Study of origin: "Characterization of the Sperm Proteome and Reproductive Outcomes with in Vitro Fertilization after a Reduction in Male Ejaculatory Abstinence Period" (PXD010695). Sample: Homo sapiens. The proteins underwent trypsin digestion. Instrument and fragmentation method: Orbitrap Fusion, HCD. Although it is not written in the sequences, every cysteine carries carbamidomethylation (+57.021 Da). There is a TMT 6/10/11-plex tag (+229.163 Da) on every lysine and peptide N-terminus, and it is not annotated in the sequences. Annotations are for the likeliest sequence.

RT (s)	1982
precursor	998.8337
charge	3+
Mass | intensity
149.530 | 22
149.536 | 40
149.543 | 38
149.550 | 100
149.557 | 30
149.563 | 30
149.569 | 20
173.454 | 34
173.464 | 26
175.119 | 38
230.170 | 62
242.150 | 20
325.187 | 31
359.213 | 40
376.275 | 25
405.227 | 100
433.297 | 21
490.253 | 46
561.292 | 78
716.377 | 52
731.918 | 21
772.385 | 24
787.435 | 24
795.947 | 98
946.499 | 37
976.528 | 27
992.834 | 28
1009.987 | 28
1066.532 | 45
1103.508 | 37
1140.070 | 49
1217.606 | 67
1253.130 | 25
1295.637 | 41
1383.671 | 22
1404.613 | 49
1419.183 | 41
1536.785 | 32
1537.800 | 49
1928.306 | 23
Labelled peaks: y(1) = 175.119 | y(3) = 405.227 | y(6) = 716.377 | y(8) = 976.528 | y(10)(2+) = 731.918 | y(11)(2+) = 795.947 | y(13)(2+) = 946.499 | y(18)(2+) = 1217.606 | y(19)(2+) = 1253.130 | b(1) = 359.213 | b(2) = 490.253 | b(3) = 561.292 | b(5) = 772.385 | b(8) = 1103.508 | b(10) = 1404.613 | b(13)(2+) = 1009.987 | b(14)(2+) = 1066.532 | b(15)(2+) = 1140.070 | b(18)(2+) = 1295.637 | y(11)-NH3(2+) = 787.435 | parent-H2O(3+) = 992.834 | whole tag = 230.170
Peptide call: EMAPNMAEWDQKELFPVDVMR (very high, 99%)
PTMs: only the fixed ones | Calculated monoisotopic mass: 2993.4855 Da | Precursor error: -2.1 ppm | Bonds covered: 12 of 20 | Protein match: Isobutyryl-CoA dehydrogenase, mitochondrial (ACAD8, Q9UKU7) | Position in protein: 59-79 | Species: Homo sapiens | Observed mass: 2993.479 Da | Order taken from the database: P4-N5, M6-E8, W9-D10, K12-E13, P16-D18, V19-M20